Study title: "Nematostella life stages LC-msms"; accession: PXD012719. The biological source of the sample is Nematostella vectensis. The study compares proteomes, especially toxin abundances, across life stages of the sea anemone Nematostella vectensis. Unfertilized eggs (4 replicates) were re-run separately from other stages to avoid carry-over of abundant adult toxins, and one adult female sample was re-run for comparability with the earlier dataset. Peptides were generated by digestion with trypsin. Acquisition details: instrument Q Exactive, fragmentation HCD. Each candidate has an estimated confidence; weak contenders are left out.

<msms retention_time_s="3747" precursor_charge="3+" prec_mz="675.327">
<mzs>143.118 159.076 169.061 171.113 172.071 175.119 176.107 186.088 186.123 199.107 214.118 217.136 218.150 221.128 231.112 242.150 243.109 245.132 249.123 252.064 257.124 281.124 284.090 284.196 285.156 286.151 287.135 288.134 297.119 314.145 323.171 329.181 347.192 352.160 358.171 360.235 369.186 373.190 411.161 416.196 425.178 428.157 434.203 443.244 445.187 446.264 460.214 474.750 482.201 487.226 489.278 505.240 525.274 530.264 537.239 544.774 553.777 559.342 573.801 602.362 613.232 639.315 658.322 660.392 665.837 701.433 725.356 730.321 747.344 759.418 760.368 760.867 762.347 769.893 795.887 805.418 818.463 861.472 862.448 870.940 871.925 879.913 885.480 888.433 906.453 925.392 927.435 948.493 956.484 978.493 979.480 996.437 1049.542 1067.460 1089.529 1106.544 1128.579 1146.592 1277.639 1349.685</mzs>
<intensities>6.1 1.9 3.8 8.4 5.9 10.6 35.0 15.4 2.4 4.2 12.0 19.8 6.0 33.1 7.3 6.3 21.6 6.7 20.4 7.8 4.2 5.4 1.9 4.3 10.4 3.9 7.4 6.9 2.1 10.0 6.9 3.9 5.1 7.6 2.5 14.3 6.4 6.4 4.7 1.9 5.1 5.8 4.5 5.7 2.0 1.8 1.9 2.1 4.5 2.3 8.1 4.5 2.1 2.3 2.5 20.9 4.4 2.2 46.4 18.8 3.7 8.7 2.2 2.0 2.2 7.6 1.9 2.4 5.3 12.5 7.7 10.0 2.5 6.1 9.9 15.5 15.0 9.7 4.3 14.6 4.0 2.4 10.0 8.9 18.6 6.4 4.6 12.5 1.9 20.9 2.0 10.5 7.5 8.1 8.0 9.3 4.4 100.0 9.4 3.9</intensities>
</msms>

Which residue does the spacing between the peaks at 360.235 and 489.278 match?
A residue mass of 129.043, that of glutamate (E), matches the observed gap of 129.043.

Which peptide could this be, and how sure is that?
FTGQAGNAMPTSC(cam)VLEK(cam)R, probability 0.90

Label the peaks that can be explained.
1146.592 y9
573.801 y9^2
221.128 a2
243.109 int AGN
249.123 b2
602.362 y4
186.088 int GQ
360.235 y2
948.493 y7
175.119 y1
760.867 y13^2+i
314.145 int GQAG
795.887 y14^2
1277.639 y10
888.433 y16^2
639.315 y10^2
171.113 int PT-CO
489.278 y3
760.368 y13^2
701.433 y5
1049.542 y8
287.135 int TGQ
231.112 b2-H2O
288.134 b3-H2O
373.190 int C(cam)VL
172.071 int GN
747.344 b8
434.203 b4
505.240 b5
1128.579 y9-H2O
257.124 int GQA
199.107 int PT
358.171 int TGQA
879.913 y16-NH3^2
730.321 b8-NH3
487.226 b5-H2O
665.837 y11-H2O^2
658.322 int PTSC(cam)VL
525.274 y8^2
474.750 y7^2
159.076 int TG
416.196 b4-H2O

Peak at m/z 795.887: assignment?
m/z 795.887 represents y14^2, namely the last 14 residues (AGNAMPTSCVLEKR), charge 2+.

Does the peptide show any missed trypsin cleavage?
None were missed.